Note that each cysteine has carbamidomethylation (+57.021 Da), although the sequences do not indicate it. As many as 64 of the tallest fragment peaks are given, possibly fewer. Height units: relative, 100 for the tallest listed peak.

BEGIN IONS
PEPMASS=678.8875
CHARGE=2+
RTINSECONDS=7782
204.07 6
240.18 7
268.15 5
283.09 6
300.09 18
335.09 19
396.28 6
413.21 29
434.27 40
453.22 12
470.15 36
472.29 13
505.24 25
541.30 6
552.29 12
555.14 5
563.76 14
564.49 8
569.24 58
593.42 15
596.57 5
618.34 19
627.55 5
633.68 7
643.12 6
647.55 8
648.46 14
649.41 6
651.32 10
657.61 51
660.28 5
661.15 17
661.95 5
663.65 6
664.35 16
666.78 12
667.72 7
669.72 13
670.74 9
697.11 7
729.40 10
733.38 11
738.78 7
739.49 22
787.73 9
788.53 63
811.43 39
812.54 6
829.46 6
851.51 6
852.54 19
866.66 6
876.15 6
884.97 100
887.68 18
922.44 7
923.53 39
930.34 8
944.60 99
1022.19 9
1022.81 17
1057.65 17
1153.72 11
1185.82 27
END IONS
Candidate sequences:
* [Carbamyl]-QQIGVIGLAVMGK - 0.90
PTMs: carbamylation on the N-terminus | Monoisotopic mass: 1355.7595 Da | Share of listed intensity explained: 58% | Bond coverage: 10 of 12 | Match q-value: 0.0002 | Protein match: 6-phosphogluconate dehydrogenase, NADP(+)-dependent, decarboxylating (gndA, P80859) | Residues: 4-16 | Measured neutral mass: 1355.760 Da
Fragment annotation: 204.07 y2; 283.09 b2-17; 300.09 b2; 335.09 y3; 396.28 b3-17; 413.21 b3; 434.27 y4; 453.22 b4-17; 470.15 b4; 505.24 y5; 541.30 a5; 552.29 b5-17; 569.24 b5; 593.42 y12(2+); 618.34 y6; 664.35 b6-18; 669.72 p-18(2+); 739.49 b7; 788.53 y8; 852.54 b8; 887.68 y9; 923.53 b9; 944.60 y10; 1057.65 y11; 1153.72 b11; 1185.82 y12

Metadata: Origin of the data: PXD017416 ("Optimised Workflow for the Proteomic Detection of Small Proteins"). Sample source (organism): Bacillus subtilis subsp. subtilis str. 168. The sample: strain: 168 trp+; material: cells; extract: Lys-C digest; method: LTQ Orbitrap Elite, CID. The spectra were recorded with CID fragmentation. Expect fragment mass errors of up to 0.5 m/z.